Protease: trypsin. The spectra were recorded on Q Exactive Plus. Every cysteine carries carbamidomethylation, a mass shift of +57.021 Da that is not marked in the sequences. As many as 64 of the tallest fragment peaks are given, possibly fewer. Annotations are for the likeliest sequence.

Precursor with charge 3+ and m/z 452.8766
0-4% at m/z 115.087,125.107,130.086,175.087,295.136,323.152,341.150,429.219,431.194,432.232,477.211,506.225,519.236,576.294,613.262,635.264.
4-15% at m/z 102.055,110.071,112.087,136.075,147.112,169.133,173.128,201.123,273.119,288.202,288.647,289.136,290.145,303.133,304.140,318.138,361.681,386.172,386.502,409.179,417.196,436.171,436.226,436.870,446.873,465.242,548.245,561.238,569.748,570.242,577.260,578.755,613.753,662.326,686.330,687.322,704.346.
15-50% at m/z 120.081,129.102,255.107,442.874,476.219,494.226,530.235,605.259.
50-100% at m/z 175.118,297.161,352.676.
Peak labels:
102.055	immonium E
112.087	immonium R-NH3
120.081	immonium F
173.128	a2
175.118	y1
201.123	b2
273.119	y2-NH3
288.647	y4-NH3++
290.145	y2
297.161	y4++
352.676	y5-H2O++
361.681	y5++
386.172	y9+++
429.219	y3-NH3
436.171	y6-H2O++
446.873	prec-H2O+++
548.245	int EFRD
569.748	y9-H2O++
570.242	y9-NH3++
578.755	y9++
613.262	y10-H2O++
613.753	y10-NH3++
635.264	b6
704.346	y5-H2O
Possible peptides: {"LSPVAEEFRDR with a calcium ion in place of two protons (+37.947 Da); the site is not settled": "90%"}
Observed mass: 1355.608 Da